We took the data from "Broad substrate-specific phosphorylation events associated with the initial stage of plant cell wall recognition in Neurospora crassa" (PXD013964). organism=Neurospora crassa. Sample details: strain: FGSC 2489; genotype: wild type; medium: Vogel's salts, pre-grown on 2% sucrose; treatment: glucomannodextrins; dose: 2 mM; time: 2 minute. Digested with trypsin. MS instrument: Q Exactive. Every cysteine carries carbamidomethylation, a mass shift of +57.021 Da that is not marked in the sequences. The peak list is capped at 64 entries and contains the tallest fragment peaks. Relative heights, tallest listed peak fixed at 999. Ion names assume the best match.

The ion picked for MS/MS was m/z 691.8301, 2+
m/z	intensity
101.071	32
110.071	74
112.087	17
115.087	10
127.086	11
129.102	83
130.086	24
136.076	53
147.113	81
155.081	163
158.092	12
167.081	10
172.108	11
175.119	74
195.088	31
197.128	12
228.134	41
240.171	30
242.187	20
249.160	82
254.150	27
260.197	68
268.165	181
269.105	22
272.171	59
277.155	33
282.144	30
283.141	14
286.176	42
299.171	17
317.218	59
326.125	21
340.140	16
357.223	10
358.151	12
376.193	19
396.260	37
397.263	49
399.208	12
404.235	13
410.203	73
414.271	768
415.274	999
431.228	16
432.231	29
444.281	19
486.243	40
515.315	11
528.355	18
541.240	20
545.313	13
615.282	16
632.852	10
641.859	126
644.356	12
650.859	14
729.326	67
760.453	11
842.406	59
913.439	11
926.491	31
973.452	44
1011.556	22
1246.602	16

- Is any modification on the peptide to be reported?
  Yes - cyclisation to pyroglutamate on the N-terminus.

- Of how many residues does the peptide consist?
  The peptide has 12 residues.

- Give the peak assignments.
  175.12 y1 +R; 399.21 y3 +SH; 486.24 y4 +S; 615.28 y5 +E; 729.33 y6 +N; 842.41 y7 +L; 973.45 y8 +M; 282.14 b3 +(-17.03)-QAV; 410.20 b4 +Q; 541.24 b5 +M; 158.09 y1-17; 155.08 a2; 254.15 a3; 101.07 imm(Q); 110.07 imm(H); 112.09 imm(R-17)

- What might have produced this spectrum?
  (-17.03)-QAVQMLNESSHR - 0.99

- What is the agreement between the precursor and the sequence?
  Computed m/z 691.8277, giving +3.5 ppm error.

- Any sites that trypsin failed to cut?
  No missed sites.

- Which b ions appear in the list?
  b3, b4 and b5.

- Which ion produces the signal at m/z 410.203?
  m/z 410.203 = b4; the first 4 residues (QAVQ), charge 1+.